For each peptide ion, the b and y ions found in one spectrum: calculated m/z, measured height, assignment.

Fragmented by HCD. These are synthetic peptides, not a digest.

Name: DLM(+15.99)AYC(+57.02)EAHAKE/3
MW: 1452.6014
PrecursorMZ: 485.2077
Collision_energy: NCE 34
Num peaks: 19
148.060 889 y1
229.118 759 b2
242.629 160 y4++
276.155 669 y2
278.148 230 y5++
342.669 40 y6++
347.193 589 y3
376.154 410 b3
422.685 679 y7++
447.191 90 b4
484.251 609 y4
504.216 729 y8++
539.735 599 y9++
555.289 500 y5
613.252 370 y10++
684.331 420 y6
844.362 999 y7
1007.425 390 y8
1078.462 90 y9

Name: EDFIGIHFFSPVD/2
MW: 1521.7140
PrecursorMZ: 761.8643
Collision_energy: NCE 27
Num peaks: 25
134.045 70 y1
233.113 90 y2
245.077 360 b2
330.166 999 y3
392.145 440 b3
417.198 300 y4
505.229 70 b4
553.769 20 b9++
562.251 70 b5
597.285 60 b10++
639.830 10 y11++
645.811 220 b11++
675.335 50 b6
695.346 80 b12++
711.335 30 y6
812.394 130 b7
848.394 150 y7
959.462 150 b8
961.478 50 y8
1018.499 400 y9
1106.531 280 b9
1131.583 130 y10
1193.563 719 b10
1278.652 60 y11
1389.684 30 b12

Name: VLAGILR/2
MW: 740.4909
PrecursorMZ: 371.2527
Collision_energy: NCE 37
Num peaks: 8
175.119 509 y1
213.160 130 b2
284.197 30 b3
288.203 90 y2
401.287 30 y3
458.309 270 y4
529.346 999 y5
642.430 230 y6

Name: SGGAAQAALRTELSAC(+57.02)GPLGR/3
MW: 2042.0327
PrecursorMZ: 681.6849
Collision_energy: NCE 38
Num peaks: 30
145.061 330 b2
175.119 300 y1
202.082 969 b3
221.642 30 y4++
232.140 90 y2
273.119 360 b4
330.168 50 y6++
344.156 160 b5
442.277 140 y4
472.215 30 b6
499.299 320 y5
543.252 20 b7
613.828 30 b13++
658.841 120 y12++
659.329 320 y6
715.383 210 y13++
730.366 190 y7
750.901 400 y14++
786.420 999 y15++
817.398 430 y8
850.449 759 y16++
883.474 50 b10
885.968 709 y17++
921.486 130 y18++
930.483 260 y9
949.997 190 y19++
978.508 80 y20++
1059.525 100 y10
1113.565 50 b12
1160.573 260 y11

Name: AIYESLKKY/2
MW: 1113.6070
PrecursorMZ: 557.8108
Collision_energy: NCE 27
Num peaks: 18
182.081 100 y1
185.128 320 b2
310.176 150 y2
348.192 100 b3
438.271 80 y3
465.750 829 y7++
467.274 30 b8++
477.234 40 b4
522.292 140 y8++
551.355 40 y4
564.266 40 b5
638.387 250 y5
677.350 30 b6
767.430 330 y6
805.445 20 b7
930.493 999 y7
933.540 100 b8
1043.577 30 y8